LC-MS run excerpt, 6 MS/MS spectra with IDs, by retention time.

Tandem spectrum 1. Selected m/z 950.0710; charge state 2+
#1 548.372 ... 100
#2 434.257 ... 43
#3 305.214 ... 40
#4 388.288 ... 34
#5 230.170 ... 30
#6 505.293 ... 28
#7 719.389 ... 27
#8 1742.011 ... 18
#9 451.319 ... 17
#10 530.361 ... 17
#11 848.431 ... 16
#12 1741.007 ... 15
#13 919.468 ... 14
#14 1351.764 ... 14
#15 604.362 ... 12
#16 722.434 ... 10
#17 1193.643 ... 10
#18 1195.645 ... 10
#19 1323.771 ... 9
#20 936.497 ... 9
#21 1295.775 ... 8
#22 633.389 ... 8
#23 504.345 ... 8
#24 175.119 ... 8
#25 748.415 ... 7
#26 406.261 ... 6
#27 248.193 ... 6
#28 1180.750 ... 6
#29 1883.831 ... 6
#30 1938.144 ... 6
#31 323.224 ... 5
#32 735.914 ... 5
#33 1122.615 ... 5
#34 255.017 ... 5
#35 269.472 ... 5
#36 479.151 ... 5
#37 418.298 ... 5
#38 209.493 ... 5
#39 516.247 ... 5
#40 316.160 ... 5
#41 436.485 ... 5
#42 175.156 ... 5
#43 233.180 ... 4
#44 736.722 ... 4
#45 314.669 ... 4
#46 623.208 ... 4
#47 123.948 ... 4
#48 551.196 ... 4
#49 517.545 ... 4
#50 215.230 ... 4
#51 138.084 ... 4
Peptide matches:
1) (tmtpro)-EAVDEAK(tmtpro)PK(tmtpro), 99%
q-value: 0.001
From protein: Neuromodulin (Gap43, P07936)
Assigned peaks: 548.37 = y2, 434.26 = b1, 305.21 = cleaved tag, 505.29 = b2, 719.39 = b4, 451.32 = y1, 530.36 = y2-H2O, 848.43 = b5, 919.47 = b6, 1351.76 = b7, 604.36 = b3, 1323.77 = a7, 1295.78 = y6, 633.39 = internal EAK(tmtpro), 504.35 = internal AK(tmtpro), 748.42 = internal DEAK(tmtpro), 406.26 = a1, 1180.75 = y5

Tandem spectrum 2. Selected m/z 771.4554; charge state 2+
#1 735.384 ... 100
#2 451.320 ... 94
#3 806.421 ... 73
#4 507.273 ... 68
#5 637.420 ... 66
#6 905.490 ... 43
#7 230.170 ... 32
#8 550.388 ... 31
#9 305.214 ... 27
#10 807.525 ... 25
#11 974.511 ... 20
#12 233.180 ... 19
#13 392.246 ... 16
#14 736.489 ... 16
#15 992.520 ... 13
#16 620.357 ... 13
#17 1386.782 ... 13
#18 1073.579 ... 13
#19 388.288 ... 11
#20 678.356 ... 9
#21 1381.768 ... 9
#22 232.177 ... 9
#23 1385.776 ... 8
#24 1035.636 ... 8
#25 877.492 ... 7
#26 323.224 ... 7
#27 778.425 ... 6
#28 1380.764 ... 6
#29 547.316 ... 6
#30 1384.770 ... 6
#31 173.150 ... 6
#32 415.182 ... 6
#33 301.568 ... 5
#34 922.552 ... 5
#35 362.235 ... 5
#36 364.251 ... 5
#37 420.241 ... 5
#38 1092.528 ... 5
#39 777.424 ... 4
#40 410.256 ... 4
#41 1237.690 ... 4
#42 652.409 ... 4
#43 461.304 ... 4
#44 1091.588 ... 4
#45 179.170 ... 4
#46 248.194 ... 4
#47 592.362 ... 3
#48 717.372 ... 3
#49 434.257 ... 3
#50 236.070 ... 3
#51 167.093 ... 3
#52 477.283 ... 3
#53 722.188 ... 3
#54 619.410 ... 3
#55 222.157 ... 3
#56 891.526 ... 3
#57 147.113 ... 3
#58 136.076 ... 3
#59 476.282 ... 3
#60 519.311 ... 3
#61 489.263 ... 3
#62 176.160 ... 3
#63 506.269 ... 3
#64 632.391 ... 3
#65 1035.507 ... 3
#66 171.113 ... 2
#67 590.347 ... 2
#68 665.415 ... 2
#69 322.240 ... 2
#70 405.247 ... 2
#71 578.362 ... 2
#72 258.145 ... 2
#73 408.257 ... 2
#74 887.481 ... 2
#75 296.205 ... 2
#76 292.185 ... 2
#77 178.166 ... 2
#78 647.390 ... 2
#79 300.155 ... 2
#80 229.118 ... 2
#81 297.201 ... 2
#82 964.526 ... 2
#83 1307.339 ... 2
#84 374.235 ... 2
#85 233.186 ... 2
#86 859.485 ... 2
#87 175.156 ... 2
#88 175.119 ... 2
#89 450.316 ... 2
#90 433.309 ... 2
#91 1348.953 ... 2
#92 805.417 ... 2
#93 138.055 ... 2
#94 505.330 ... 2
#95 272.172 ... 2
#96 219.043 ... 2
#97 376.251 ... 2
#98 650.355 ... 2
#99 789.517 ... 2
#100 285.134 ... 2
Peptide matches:
1) (tmtpro)-SDLDAVSVK(tmtpro), 99%
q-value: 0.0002
From protein: Microtubule-actin cross-linking factor 1 (Macf1, D3ZHV2)
Assigned peaks: 735.38 = b4, 451.32 = y1, 806.42 = b5, 507.27 = b2, 637.42 = y3, 905.49 = b6, 550.39 = y2, 305.21 = cleaved tag, 807.53 = y5, 974.51 = b7-H2O, 392.25 = b1, 736.49 = y4, 992.52 = b7, 620.36 = b3, 1073.58 = b8-H2O, 1035.64 = y7, 877.49 = a6, 778.43 = a5, 415.18 = internal DLDA, 922.55 = y6, 364.25 = a1, 1091.59 = b8, 592.36 = a3, 717.37 = b4-H2O, 619.41 = y3-H2O, 489.26 = b2-H2O, 171.11 = internal AV, 258.15 = internal AVS, 887.48 = b6-H2O, 300.16 = internal LDA, 229.12 = internal DL, 964.53 = a7, 433.31 = y1-H2O, 789.52 = y5-H2O

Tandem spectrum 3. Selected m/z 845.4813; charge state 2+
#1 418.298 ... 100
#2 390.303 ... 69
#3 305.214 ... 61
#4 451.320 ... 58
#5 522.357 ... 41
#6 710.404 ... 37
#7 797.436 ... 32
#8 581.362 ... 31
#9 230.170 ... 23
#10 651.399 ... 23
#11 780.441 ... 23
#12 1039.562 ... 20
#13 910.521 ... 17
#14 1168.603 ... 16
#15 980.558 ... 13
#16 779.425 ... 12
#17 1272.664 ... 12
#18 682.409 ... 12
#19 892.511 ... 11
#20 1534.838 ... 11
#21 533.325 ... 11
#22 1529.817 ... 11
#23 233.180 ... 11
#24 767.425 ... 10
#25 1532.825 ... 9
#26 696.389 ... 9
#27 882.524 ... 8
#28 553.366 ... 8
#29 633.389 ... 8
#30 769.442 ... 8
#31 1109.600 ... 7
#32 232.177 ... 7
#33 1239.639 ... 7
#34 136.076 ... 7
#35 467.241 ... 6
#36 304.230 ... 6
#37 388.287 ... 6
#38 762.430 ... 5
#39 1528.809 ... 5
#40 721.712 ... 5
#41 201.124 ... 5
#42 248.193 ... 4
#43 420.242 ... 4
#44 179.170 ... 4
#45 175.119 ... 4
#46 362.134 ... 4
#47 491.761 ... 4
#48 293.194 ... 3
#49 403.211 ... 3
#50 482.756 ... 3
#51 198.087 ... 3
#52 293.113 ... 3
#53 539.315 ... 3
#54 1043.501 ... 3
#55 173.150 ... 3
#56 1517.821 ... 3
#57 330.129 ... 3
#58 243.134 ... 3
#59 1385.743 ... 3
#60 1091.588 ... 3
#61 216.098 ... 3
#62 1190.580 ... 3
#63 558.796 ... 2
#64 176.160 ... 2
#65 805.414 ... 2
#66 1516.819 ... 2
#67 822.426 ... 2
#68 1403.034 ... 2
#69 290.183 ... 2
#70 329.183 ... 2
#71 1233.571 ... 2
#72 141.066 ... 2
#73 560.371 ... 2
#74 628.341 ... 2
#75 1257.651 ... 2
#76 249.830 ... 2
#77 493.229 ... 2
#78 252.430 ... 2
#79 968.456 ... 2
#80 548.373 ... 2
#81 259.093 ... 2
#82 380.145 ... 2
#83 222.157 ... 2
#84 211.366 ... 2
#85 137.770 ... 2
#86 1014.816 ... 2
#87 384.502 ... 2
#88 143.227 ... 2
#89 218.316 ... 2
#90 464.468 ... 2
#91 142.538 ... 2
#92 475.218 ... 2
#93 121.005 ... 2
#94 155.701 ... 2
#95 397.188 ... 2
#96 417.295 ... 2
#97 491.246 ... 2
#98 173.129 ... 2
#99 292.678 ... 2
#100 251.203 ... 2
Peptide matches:
1) (tmtpro)-IYESIEEAK(tmtpro), 99%
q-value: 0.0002
From protein: Rho-associated protein kinase 2 (Rock2, Q62868)
Assigned peaks: 418.30 = b1, 390.30 = a1, 305.21 = cleaved tag, 451.32 = y1, 522.36 = y2, 710.40 = b3, 797.44 = b4, 581.36 = b2, 651.40 = y3, 780.44 = y4, 1039.56 = b6, 910.52 = b5, 1168.60 = b7, 980.56 = y6, 779.43 = b4-H2O, 1272.66 = y8, 682.41 = a3, 892.51 = b5-H2O, 882.52 = a5, 553.37 = a2, 633.39 = y3-H2O, 769.44 = a4, 1109.60 = y7, 1239.64 = b8, 136.08 = immonium Y, 762.43 = y4-H2O, 201.12 = internal SI, 362.13 = internal YES-H2O, 293.11 = internal YE, 330.13 = internal EEA, 243.13 = internal IE, 1091.59 = y7-H2O, 493.23 = internal YESI, 259.09 = internal EE, 380.15 = internal YES, 173.13 = internal SI-CO

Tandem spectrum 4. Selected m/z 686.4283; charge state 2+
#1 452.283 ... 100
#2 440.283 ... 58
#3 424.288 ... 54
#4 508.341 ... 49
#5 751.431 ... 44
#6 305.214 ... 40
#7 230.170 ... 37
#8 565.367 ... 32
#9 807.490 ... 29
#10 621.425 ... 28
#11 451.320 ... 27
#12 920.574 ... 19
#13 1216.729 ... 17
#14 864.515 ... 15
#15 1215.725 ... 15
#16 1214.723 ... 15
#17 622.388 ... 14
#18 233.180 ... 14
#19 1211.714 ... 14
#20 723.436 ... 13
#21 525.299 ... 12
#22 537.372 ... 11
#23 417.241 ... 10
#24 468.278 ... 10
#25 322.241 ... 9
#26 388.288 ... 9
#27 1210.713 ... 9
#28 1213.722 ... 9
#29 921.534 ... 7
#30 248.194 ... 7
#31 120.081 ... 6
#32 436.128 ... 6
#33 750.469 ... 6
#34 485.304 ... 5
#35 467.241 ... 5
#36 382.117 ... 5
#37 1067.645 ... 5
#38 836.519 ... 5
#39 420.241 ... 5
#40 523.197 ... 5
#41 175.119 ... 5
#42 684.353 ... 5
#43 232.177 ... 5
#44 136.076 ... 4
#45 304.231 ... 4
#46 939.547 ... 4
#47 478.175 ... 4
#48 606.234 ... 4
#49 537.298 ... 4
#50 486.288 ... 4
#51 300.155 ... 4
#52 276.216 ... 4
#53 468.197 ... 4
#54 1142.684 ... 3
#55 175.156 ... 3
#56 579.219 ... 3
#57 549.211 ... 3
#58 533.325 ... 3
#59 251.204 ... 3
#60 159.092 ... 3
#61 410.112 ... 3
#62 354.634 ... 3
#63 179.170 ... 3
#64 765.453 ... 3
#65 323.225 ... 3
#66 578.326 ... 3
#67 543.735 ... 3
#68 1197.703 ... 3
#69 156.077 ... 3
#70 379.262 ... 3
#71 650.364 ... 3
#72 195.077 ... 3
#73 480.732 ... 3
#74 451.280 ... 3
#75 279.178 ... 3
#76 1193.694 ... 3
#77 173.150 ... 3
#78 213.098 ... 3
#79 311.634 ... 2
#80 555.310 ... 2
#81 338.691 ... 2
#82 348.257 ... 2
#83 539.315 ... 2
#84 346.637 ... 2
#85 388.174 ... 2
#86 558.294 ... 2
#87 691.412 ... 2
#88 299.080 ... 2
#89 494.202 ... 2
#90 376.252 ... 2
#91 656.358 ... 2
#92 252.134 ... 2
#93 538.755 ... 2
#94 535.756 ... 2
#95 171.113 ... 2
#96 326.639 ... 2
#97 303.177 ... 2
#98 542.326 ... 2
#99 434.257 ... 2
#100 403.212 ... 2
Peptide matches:
1) (tmtpro)-FIGELGK(tmtpro), 99%
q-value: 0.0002
Assigned peaks: 452.28 = b1, 424.29 = a1, 508.34 = y2, 751.43 = b4, 305.21 = cleaved tag, 565.37 = b2, 807.49 = y5, 621.43 = y3, 451.32 = y1, 920.57 = y6, 864.52 = b5, 622.39 = b3, 723.44 = a4, 537.37 = a2, 921.53 = b6, 120.08 = immonium F, 750.47 = y4, 836.52 = a5, 300.16 = internal IGE, 171.11 = internal IG

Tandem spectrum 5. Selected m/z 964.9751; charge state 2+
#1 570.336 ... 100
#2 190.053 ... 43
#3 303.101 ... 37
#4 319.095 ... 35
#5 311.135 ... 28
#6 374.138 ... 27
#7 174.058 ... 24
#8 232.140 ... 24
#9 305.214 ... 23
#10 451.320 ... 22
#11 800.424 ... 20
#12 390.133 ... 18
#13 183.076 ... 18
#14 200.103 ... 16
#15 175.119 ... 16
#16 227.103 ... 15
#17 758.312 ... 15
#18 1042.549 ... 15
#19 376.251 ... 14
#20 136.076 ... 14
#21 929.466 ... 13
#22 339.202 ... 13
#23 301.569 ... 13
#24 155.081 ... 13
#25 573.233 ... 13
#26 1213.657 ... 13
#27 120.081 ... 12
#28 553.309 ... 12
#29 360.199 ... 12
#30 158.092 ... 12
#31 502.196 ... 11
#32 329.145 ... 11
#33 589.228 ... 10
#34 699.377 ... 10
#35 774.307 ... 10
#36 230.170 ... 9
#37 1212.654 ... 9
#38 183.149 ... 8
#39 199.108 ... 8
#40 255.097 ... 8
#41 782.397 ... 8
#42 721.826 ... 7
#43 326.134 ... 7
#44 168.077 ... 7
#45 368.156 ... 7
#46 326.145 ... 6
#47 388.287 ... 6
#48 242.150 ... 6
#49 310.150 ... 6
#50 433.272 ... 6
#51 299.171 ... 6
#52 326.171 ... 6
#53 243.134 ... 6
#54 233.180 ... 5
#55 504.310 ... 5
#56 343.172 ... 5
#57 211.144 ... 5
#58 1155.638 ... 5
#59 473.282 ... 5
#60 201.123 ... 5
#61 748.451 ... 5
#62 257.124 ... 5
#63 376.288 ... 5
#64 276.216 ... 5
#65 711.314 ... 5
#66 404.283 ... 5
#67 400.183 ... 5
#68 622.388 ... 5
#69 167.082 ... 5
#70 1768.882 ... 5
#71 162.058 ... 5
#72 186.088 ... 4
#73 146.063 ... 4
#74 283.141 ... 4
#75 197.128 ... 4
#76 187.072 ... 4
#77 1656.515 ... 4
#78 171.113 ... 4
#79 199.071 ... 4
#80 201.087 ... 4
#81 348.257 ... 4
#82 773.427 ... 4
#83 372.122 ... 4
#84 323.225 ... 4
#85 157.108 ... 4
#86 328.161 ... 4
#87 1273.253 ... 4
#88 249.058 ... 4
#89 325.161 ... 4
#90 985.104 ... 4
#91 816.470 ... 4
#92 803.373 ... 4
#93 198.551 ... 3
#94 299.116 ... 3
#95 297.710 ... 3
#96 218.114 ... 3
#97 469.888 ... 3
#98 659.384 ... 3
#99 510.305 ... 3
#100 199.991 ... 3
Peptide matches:
1) (ac)-M(ox)EAQAQGLLETEPLQGR, 99%
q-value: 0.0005
From protein: TPD52 like 1 (Tpd52l1, A0A8I6G8U7)
Assigned peaks: 570.34 = y5, 190.05 = b1, 319.10 = b2, 311.14 = internal EAQ-H2O, 232.14 = y2, 800.42 = y7, 390.13 = b3, 175.12 = y1, 1042.55 = y9, 929.47 = y8, 339.20 = internal PLQ, 1213.66 = y11 iso1, 553.31 = y5-NH3, 360.20 = y3, 158.09 = y1-NH3, 329.15 = internal EAQ, 589.23 = b5, 699.38 = y6, 774.31 = b7, 1212.65 = y11, 255.10 = b2-CH4SO, 326.13 = b3-CH4SO, 299.17 = internal QGL, 343.17 = y3-NH3, 1155.64 = y10, 473.28 = y4, 257.12 = internal AQG, 400.18 = internal EAQA, 162.06 = a1, 372.12 = b3-H2O, 157.11 = y1-H2O, 328.16 = internal QAQ

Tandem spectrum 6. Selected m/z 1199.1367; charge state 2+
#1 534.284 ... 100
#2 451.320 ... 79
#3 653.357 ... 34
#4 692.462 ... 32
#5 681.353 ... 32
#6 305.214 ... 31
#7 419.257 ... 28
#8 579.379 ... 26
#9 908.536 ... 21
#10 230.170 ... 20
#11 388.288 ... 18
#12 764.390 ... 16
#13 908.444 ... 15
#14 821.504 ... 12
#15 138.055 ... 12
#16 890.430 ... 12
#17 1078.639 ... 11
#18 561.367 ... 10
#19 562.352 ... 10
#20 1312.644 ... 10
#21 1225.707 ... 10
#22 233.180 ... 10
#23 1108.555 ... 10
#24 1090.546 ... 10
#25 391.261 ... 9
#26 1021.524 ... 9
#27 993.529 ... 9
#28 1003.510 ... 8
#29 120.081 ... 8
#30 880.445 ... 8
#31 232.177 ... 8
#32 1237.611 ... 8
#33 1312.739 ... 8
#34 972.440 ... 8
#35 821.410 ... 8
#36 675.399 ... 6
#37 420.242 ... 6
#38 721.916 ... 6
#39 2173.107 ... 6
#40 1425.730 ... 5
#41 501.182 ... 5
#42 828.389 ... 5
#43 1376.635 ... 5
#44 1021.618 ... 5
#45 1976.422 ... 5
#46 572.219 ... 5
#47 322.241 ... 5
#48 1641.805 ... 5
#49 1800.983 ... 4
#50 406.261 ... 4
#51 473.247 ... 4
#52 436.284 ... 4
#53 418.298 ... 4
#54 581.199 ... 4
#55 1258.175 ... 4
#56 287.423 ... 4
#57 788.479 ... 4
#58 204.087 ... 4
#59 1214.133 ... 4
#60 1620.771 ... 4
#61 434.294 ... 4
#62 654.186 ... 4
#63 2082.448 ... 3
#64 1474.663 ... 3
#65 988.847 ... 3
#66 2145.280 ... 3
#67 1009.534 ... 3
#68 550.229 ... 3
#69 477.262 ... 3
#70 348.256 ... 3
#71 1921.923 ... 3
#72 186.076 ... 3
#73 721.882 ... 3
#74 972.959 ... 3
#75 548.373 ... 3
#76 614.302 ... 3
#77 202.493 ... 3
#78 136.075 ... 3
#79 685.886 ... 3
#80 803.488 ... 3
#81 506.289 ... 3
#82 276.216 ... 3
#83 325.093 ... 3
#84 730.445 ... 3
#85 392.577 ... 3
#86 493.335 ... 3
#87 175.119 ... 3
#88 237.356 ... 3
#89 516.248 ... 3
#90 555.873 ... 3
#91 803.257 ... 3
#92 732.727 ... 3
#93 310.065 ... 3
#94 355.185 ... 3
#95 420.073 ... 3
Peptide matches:
1) (tmtpro)-NDFM(ox)GSLSFGISELQK(tmtpro), 99%
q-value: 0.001
Assigned peaks: 534.28 = b2, 451.32 = y1, 653.36 = a3, 692.46 = y3, 681.35 = b3, 305.21 = cleaved tag, 419.26 = b1, 579.38 = y2, 908.54 = y5, 764.39 = b4-CH4SO, 908.44 = b6-CH4SO, 821.50 = y4, 1078.64 = y7, 561.37 = y2-H2O, 562.35 = y2-NH3, 1312.64 = b10-CH4SO, 1225.71 = y8, 1108.56 = b8-CH4SO, 391.26 = a1, 1021.52 = b7-CH4SO, 120.08 = immonium F, 1312.74 = y9, 972.44 = b6, 821.41 = b5-CH4SO, 1425.73 = b11-CH4SO, 828.39 = b4, 1376.64 = b10, 1021.62 = y6, 1641.81 = b13-CH4SO, 434.29 = y1-NH3, 803.49 = y4-H2O, 506.29 = a2

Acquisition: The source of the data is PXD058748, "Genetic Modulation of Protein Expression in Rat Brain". This sample is of Rattus norvegicus origin. Experimental condition: material: whole brain. The peptides come from proteins digested with trypsin. Measured on Orbitrap Fusion (HCD).